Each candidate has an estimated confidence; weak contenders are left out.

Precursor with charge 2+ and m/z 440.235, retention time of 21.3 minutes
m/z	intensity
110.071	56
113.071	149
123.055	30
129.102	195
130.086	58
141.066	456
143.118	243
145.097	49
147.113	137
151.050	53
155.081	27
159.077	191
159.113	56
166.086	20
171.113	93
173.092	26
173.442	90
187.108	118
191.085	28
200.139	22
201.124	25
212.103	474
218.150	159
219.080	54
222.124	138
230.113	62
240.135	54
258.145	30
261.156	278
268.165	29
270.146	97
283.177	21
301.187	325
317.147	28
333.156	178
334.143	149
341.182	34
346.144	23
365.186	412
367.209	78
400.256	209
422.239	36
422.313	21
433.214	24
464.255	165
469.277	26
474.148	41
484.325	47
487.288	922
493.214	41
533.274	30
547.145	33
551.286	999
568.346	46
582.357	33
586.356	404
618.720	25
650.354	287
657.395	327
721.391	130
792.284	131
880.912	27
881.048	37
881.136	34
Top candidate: GTAVSVM[+15.9949]AK
Probability: 0.99
Modifications: oxidation on M7
Calculated mass: 878.4532 Da
Backbone bonds with an ion: 7 of 8
Source protein: RB1-inducible coiled-coil protein 1 (RB1CC1, Q8TDY2)
Residues: 193-201
Species: Homo sapiens
Order not shown by the fragments: G1-T2
Explained peaks: 129.102 y1-H2O; 130.086 y1-NH3; 141.066 b2-H2O; 143.118 internal-AV-CO; 145.097 internal-TA-CO; 147.113 y1; 155.081 internal-TA-H2O; 159.077 b2; 159.113 internal-VS-CO; 171.113 internal-AV; 173.092 internal-TA; 187.108 internal-VS; 191.085 internal-M[+15.9949]A-CO; 200.139 y2-H2O; 201.124 y2-NH3; 212.103 b3-H2O; 218.150 y2; 219.080 internal-M[+15.9949]A; 230.113 b3; 240.135 internal-AVS-H2O; 258.145 internal-AVS; 301.187 y3-CH4SO; 334.143 internal-SVM[+15.9949]; 365.186 y3; 400.256 y4-CH4SO; 433.214 internal-VSVM[+15.9949]; 464.255 y4; 487.288 y5-CH4SO; 533.274 y5-H2O; 551.286 y5; 586.356 y6-CH4SO; 650.354 y6; 657.395 y7-CH4SO; 721.391 y7

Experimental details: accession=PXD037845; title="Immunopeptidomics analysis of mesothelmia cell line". This one is from Homo sapiens. Keep in mind that nobody digested this sample with a protease before measuring it. Instrument of acquisition: Orbitrap Fusion.